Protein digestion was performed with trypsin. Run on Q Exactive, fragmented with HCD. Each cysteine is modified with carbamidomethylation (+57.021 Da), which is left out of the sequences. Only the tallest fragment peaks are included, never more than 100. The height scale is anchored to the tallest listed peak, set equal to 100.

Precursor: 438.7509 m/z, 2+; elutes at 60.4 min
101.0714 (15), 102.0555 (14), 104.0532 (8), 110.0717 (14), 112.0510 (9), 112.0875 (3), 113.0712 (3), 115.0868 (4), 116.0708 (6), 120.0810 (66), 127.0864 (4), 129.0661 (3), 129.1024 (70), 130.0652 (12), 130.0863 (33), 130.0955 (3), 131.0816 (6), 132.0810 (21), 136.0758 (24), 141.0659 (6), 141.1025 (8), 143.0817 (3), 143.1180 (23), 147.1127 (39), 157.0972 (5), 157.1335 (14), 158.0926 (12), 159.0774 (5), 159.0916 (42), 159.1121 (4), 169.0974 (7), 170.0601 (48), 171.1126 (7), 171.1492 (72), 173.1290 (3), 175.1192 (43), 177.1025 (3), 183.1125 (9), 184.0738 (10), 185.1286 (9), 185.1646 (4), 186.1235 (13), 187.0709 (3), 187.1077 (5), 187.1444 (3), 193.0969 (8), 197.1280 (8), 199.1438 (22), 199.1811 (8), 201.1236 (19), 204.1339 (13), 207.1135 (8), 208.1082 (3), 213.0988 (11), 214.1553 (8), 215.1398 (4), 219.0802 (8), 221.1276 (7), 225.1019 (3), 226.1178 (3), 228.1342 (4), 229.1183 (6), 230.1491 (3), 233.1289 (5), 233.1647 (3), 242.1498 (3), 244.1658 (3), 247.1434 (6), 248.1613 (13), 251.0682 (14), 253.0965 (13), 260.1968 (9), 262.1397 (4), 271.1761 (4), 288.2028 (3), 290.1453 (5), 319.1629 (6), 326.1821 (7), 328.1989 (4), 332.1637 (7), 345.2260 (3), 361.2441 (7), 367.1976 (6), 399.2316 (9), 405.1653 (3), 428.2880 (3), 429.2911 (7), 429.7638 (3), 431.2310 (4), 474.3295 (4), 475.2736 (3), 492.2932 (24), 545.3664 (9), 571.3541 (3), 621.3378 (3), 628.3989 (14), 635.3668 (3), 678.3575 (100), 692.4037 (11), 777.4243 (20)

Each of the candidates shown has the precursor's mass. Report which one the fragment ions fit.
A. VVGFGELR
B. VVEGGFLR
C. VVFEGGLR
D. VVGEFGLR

D, sequence VVGEFGLR. Totals of matched b and y ions: 6 for A, 6 for B, 6 for C and 8 for D.

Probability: 99%
Annotation: 678.3575 is y6, 171.1492 is a2, 120.0810 is Imm-F, 175.1192 is y1, 492.2932 is y4, 199.1438 is b2, 777.4243 is y7, 102.0555 is Imm-E, 158.0926 is y1-NH3, 367.1976 is b4-H2O, 328.1989 is y3-NH3, 271.1761 is y2-NH3, 112.0875 is Imm-R-NH3, 345.2260 is y3, 288.2028 is y2, 621.3378 is y5